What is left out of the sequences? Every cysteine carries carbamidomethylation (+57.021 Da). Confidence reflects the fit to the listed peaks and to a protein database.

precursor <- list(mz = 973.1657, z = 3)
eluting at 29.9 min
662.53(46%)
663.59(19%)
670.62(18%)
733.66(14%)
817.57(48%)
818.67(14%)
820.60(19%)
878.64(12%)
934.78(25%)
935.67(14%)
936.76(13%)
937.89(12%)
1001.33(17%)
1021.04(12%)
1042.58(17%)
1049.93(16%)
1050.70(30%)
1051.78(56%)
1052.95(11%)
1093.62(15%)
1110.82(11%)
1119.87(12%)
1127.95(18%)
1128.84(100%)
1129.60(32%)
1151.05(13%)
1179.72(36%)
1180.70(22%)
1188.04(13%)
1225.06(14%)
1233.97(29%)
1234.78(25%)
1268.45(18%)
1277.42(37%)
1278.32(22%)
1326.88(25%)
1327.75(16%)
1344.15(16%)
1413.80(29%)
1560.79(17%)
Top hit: HK(+8.01)SDVEIPATVTAFSFEDDSAPLSPLK(+8.01)
Confidence: 90%
Modified residues: a heavy SILAC label on K2 and a heavy SILAC label on K27; Calculated monoisotopic mass: 2916.4728 Da; Intensity explained: 65%; Bonds covered: 12 of 26; Protein's organism: Mus musculus; Neutral mass: 2916.475 Da
Peak identities: 662.53 (y6) | 733.66 (y7) | 820.60 (y8) | 935.67 (y9) | 1050.70 (y10) | 1179.72 (y11) | 1326.88 (y12) | 1413.80 (y13) | 1560.79 (y14) | 817.57 (b7) | 934.78 (b17^2) | 1049.93 (b19^2) | 1128.84 (b21^2) | 1233.97 (b23^2) | 1277.42 (b24^2) | 670.62 (b13-18^2) | 1119.87 (b21-18^2) | 1268.45 (b24-18^2) | 663.59 (y6 M+1) | 818.67 (b7 M+1) | 1180.70 (y11 M+1) | 1327.75 (y12 M+1)

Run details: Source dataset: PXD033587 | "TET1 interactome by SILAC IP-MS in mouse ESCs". organism=Mus musculus. Sample conditions: material: embryonic stem cells; silac mix: empty vector IP (light) vs Tet1 FLAG IP (heavy). Digestion enzyme: trypsin. Setup: LTQ Orbitrap Velos, CID. The fragment scans are low resolution (about ±0.5 m/z).